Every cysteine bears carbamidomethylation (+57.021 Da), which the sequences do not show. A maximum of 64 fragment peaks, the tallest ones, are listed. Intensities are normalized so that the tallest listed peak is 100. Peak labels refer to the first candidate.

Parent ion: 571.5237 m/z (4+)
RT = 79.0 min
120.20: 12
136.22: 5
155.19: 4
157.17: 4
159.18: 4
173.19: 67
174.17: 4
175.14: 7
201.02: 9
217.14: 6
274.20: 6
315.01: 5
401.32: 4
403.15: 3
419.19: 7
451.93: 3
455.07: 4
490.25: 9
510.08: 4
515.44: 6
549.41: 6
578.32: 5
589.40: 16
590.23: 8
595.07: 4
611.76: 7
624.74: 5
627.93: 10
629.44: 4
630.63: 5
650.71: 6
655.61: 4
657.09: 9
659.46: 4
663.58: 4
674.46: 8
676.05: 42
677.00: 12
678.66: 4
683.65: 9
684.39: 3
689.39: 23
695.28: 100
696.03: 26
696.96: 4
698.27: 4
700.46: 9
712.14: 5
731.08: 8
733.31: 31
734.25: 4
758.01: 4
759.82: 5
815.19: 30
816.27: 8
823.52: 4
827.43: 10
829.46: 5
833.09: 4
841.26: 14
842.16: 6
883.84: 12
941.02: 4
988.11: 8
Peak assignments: 175.14 (y1 +R), 419.19 (y3 +ML), 490.25 (y4 +A), 823.52 (y7 +GYL), 676.05 (y11^2), 733.31 (y12^2 +D), 815.19 (y13^2 +Y), 883.84 (y14^2 +H), 589.40 (y14^3), 941.02 (y15^2 +D), 627.93 (y15^3), 695.28 (y17^3 +DS), 201.02 (b2 +SI), 403.15 (b4 +DS), 841.26 (b14^2), 173.19 (a2), 657.09 (y16^3 or b11-18^2), 136.22 (immonium Y)
Hits:
  SIDSDHYDERLEGYLAMLR (confidence 99%)
Calculated monoisotopic mass: 2282.0637 Da
Matched intensity: 56%
Bond coverage: 11 of 18
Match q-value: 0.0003
Organism: Methylorubrum extorquens

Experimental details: The biological material was derived from Methylorubrum extorquens PA1. Sample conditions: strain: PA1; material: bacterial cells. Digestion: trypsin. The instrument was Orbitrap Fusion, and the fragmentation method was HCD. Low-resolution MS/MS; allow 0.5 m/z on fragment masses.